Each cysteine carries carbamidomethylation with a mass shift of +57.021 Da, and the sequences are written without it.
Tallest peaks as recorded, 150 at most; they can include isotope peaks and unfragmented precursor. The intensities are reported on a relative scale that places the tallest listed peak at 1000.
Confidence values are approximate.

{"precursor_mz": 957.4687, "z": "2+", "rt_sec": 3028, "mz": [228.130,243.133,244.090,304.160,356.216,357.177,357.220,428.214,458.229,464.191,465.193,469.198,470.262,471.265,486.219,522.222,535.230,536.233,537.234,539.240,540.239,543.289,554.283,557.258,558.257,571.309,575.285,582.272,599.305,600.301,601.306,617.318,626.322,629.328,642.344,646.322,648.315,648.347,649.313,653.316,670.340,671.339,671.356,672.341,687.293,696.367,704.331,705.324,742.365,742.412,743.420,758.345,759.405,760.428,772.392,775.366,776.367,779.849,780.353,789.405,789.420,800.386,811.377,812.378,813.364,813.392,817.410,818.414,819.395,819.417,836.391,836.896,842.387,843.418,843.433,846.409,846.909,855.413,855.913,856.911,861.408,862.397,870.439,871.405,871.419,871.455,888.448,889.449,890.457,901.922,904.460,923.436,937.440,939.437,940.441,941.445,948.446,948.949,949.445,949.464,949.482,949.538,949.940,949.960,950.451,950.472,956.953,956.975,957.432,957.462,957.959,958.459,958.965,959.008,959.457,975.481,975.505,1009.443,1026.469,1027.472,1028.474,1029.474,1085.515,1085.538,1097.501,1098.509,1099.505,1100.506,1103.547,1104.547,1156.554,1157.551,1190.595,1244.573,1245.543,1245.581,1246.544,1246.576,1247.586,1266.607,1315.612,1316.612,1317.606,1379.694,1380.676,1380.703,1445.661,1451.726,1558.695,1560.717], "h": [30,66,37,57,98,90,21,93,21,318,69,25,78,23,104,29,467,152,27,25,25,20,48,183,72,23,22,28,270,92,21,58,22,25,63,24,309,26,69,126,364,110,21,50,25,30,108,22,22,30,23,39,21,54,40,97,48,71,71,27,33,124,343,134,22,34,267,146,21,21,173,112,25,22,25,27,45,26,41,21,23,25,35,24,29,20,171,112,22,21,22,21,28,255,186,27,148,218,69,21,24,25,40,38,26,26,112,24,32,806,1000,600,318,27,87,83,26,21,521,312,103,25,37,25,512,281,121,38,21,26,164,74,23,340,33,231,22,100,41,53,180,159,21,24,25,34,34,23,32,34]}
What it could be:
#1 IEINEAFASQYLACER: good
Calculated monoisotopic mass: 1912.8989 Da | Precursor error: +12.5 ppm | Share of listed intensity explained: 81% | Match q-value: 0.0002 | Source protein: 3-ketoacyl-CoA thiolase (NEF87_001581, A0ABY6HP46) | Organism: Candidatus Lokiarchaeum | Neutral mass: 1912.923 Da | Residues whose order the peaks leave open: I1-E2, E15-R16
Ions assigned: parent++ M+1 at 957.959, parent++ at 957.462, parent++ M+2 at 958.459, y8 at 1026.469, y9 at 1097.501, y4 at 535.230, b6 at 670.340, y6 at 811.377, y10 at 1244.573, y3 at 464.191, parent++ M+3 at 958.965, y8 M+1 at 1027.472, y5 at 648.315, y9 M+1 at 1098.509, b5 at 599.305, b7 at 817.410, y7 at 939.437, y10 M+1 at 1245.581, parent-NH3++ at 948.949, y7 M+1 at 940.441, y11 at 1315.612, y14++ at 836.391, b8 at 888.448, y11 M+1 at 1316.612, y4 M+1 at 536.233, parent-H2O++ at 948.446, b7 M+1 at 818.414, y6 M+1 at 812.378, b6-NH3 at 653.316, b7-NH3 at 800.386, y9 M+2 at 1099.505, b8 M+1 at 889.449, y14++ M+1 at 836.896, b6 M+1 at 671.339, internal-EINE at 486.219, y8 M+2 at 1028.474, y10 M+2 at 1246.576, b3 at 356.216, internal-INEA at 428.214, internal-EIN at 357.177, b9 at 975.481, b4 at 470.262, y13++ M+1 at 780.353, y13++ at 779.849, y3 M+1 at 465.193, parent-NH3++ M+1 at 949.445, y5 M+1 at 649.313, b2 at 243.133, a6 at 642.344, y2 at 304.160, b11 at 1266.607, b6 M+2 at 672.341, y10 M+3 at 1247.586, y9 M+3 at 1100.506, b10-H2O at 1085.515, b8-H2O at 870.439, b12 M+1 at 1380.703, a7 at 789.420, y13 at 1558.695, b8-NH3 at 871.419, b5-NH3 at 582.272, y4 M+2 at 537.234, y7 M+2 at 941.445, b10 M+1 at 1104.547, y8 M+3 at 1029.474, b12 at 1379.694, b4 M+1 at 471.265, a5 at 571.309, b8 M+2 at 890.457, b10 at 1103.547, b3 M+1 at 357.220, y11 M+2 at 1317.606, b7 M+2 at 819.417, y8-NH3 at 1009.443

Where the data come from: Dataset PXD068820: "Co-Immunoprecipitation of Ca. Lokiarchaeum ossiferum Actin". The sample was sourced from Candidatus Lokiarchaeum ossiferum. Mild formaldehyde crosslinking, detergent lysis, anti-Lokiactin or IgG magnetic-bead IP; on-bead LysC/trypsin digestion, C18 StageTips; nanoLC (Aurora C18, 60 min gradient) on timsTOF HT in DDA-PASEF mode; FragPipe label-free quantification. Sample details: material: formaldehyde-crosslinked cell lysate; treatment: anti-Lokiactin antibody pull-down; extract: immunoprecipitation, on-bead digest. The protease here was trypsin. Analysis was carried out on timsTOF HT.